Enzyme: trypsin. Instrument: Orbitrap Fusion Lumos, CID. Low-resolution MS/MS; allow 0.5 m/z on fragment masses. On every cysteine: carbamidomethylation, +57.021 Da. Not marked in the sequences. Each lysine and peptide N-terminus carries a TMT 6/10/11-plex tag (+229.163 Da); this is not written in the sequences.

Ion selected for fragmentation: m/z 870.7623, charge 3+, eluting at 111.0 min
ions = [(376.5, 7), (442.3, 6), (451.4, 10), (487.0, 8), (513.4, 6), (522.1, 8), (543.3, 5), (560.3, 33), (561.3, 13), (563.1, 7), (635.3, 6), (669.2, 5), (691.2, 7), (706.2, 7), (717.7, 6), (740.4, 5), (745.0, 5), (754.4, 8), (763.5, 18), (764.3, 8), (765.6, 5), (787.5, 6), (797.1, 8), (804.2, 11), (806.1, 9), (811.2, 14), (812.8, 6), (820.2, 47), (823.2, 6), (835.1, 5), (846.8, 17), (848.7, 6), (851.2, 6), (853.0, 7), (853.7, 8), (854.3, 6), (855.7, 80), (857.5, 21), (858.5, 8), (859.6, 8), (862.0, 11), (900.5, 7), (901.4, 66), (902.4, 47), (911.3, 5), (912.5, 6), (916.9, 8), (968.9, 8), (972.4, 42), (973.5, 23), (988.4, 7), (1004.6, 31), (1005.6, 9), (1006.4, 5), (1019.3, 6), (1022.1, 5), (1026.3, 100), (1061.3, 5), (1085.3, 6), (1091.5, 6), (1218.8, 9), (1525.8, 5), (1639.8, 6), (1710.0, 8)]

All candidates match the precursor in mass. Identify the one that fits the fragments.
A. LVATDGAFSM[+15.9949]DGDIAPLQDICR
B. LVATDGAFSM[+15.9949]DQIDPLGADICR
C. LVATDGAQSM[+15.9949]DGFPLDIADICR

A, peptide LVATDGAFSM[+15.9949]DGDIAPLQDICR.

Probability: 99%
Assigned peaks: 442.3 (b2) | 451.4 (y7++) | 487.0 (y8++) | 513.4 (b3) | 543.3 (y9++) | 563.1 (y4) | 691.2 (y5) | 754.4 (b13-H2O++) | 763.5 (b13++) | 804.2 (y6 or y14++) | 811.2 (b14-H2O++) | 820.2 (b14++) | 846.8 (b15-H2O++ or b15-NH3++) | 855.7 (b15++) | 857.5 (b7) | 858.5 (b7 isotope) | 901.4 (y7) | 902.4 (y7 isotope) | 972.4 (y8) | 973.5 (y8 isotope) | 1004.6 (b8) | 1005.6 (b8 isotope) | 1091.5 (b9) | 1218.8 (b21++) | 1525.8 (b13)